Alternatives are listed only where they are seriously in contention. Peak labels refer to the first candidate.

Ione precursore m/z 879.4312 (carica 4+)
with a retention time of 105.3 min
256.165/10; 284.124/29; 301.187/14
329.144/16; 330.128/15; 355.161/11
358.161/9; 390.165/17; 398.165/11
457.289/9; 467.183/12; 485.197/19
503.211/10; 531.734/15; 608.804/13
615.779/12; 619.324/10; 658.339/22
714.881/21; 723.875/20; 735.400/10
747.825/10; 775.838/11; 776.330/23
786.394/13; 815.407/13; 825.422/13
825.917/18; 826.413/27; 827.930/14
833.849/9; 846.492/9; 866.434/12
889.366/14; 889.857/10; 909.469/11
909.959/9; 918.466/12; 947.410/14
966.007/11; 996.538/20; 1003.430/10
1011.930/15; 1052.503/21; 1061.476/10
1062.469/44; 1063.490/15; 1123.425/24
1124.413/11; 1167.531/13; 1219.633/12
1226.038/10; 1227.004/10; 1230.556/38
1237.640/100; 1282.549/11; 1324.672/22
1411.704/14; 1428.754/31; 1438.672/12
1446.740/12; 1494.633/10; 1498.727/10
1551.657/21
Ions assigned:
y10	1062.47
y10(2+)	531.73
y12 +PA	1230.56
y12(2+)	615.78
b12(2+)	608.80
b13(2+) +V	658.34
b14 +L	1428.75
b14(2+)	714.88
b16(2+) +PE	827.93
b17(2+) +Y	909.47
b18(2+) +L	966.01
y9-H2O	947.41
internal-PAD	284.12
internal-PADA	355.16
internal-PEY	390.17
Call: SLHTASPSHGIQVLPEYLPADAPAPDQTDSSGQK
Conf.: weak, 60%
Measured neutral mass: 3513.696 Da

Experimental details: The sample was sourced from Mus musculus. Experimental condition: genotype: wild type. The digesting enzyme was trypsin. Mass spectrometer Q Exactive Plus, fragmentation HCD.